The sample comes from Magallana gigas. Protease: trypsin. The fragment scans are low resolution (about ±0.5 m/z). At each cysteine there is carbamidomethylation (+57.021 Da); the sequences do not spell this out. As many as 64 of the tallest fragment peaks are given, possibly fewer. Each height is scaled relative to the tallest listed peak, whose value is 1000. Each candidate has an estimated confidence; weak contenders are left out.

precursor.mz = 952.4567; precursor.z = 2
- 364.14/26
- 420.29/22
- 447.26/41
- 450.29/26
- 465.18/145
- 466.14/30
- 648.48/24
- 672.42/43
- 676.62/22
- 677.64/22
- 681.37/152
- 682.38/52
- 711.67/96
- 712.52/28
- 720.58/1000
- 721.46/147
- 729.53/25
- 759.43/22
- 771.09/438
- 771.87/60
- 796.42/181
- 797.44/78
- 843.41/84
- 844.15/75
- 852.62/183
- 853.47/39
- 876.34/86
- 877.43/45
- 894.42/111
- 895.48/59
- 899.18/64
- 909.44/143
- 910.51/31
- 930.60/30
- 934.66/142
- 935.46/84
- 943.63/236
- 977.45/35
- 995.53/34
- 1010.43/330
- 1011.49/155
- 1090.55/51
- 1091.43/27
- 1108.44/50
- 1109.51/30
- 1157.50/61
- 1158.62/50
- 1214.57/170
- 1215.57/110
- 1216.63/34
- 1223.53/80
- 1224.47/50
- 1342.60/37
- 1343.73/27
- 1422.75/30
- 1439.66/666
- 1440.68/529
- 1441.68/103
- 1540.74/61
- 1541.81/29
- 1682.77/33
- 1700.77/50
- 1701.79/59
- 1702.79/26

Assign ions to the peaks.
720.58: y14²⁺
1439.66: y14
1440.68: y14 M+1
771.09: y15²⁺
1010.43: y10
943.63: p-H2O²⁺
852.62: y16²⁺
796.42: y8
1214.57: y12
1011.49: y10 M+1
681.37: y7
465.18: b4
909.44: y9
894.42: b8
1215.57: y12 M+1
876.34: b8-H2O
843.41: y16-H2O²⁺
1223.53: b11
797.44: y8 M+1
1540.74: y15
1157.50: y11
1701.79: b16 M+1
895.48: b8 M+1
682.38: y7 M+1
1090.55: b10-H2O
1224.47: b11 M+1
1700.77: b16
1108.44: b10
1158.62: y11 M+1
447.26: b4-H2O
1342.60: y13
977.45: b9-H2O
995.53: b9
1682.77: b16-H2O
910.51: y9 M+1
466.14: b4 M+1
1109.51: b10 M+1
1422.75: y14-NH3
1541.81: y15 M+1
1343.73: y13 M+1
364.14: b3
450.29: y4

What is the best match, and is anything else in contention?
- AEYTPQGFTLDGSSFVGK: 99%

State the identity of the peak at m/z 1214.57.
The peak at m/z 1214.57 is assigned to y12, which represents the last 12 residues (GFTLDGSSFVGK), charge 1+.

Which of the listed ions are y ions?
y4, y7, y8, y9, y10, y11, y12, y13, y14, y15 and y16.

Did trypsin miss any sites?
None.